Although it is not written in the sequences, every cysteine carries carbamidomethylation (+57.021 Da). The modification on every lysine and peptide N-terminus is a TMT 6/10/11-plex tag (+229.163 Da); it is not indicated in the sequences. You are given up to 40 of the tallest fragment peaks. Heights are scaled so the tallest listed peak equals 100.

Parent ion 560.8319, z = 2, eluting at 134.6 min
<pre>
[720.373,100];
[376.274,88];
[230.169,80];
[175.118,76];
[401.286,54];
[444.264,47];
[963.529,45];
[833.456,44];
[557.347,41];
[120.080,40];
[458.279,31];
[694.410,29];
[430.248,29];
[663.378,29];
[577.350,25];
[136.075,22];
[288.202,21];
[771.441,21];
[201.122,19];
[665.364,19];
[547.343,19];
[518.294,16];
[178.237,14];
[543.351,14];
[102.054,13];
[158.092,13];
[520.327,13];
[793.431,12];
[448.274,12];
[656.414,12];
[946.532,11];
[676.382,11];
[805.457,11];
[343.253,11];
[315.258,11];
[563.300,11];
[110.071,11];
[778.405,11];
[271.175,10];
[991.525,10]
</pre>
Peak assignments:
immonium F: 120.080
y1-NH3: 158.092
y1: 175.118
intact tag: 230.169
y2-NH3: 271.175
y2: 288.202
a1: 315.258
b1: 343.253
y3: 401.286
b2: 458.279
a3: 577.350
y5: 663.378
b4: 720.373
y6: 778.405
a5: 805.457
b5: 833.456
b6: 946.532
Best hit: LDFDLIR
Reliability: weak, 50%
Other contenders: IDFDIIR - weak, 50%
Observed mass: 1119.649 Da

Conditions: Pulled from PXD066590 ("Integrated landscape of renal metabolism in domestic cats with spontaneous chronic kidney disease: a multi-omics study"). Organism(s): Felis catus. Sample details: material: kidney cortex. The protease used was trypsin. Spectra were acquired on Orbitrap Fusion Lumos.